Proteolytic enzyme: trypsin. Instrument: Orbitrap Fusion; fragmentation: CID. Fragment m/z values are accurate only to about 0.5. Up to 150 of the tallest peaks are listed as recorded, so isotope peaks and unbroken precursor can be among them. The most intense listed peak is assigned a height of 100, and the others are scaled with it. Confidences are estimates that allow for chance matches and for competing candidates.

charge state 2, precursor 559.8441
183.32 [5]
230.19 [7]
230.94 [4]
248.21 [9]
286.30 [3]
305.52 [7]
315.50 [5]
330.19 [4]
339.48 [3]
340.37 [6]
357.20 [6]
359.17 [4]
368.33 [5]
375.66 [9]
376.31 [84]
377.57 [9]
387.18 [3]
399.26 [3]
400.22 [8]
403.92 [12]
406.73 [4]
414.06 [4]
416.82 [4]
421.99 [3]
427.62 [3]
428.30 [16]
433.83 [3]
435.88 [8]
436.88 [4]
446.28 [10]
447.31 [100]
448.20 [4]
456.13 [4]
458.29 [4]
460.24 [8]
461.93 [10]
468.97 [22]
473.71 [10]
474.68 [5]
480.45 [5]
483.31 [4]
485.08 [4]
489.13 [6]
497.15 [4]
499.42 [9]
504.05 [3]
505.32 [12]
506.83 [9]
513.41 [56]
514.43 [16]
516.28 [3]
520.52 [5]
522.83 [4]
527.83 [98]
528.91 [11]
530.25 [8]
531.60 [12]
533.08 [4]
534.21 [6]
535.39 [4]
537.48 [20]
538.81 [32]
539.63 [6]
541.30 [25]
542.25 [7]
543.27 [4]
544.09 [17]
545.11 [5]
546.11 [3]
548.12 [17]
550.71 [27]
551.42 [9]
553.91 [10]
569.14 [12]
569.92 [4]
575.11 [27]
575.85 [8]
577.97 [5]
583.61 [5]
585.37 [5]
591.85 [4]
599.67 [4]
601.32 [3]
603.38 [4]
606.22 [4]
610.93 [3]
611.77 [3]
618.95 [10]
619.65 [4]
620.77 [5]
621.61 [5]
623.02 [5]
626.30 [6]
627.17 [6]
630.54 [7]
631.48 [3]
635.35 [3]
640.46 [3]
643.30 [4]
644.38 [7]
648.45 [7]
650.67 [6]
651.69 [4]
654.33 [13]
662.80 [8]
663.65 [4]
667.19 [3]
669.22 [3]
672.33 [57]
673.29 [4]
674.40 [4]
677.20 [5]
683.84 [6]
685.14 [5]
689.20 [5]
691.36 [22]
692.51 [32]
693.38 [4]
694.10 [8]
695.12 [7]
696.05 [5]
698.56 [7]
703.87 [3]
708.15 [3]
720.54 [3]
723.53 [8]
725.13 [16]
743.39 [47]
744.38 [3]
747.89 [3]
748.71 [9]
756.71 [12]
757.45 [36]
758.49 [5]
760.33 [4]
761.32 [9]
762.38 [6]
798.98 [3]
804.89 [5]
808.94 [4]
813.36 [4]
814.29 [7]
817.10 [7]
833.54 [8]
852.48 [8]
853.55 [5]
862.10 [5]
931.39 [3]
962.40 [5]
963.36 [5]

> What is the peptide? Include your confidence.
TAIAAMLAK(+229.16)
Chance of being right: 99%

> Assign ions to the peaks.
y2: 447.31
y1: 376.31
b7: 672.33
b8: 743.39
parent-18^2: 550.71
b6-18: 541.30
y4: 691.36
b5: 428.30
b7-18: 654.33
a5: 400.22
y6: 833.54
b6-18 M+1: 542.25
b4: 357.20
b7 M+1: 673.29
y2 M+1: 448.20
b8 M+1: 744.38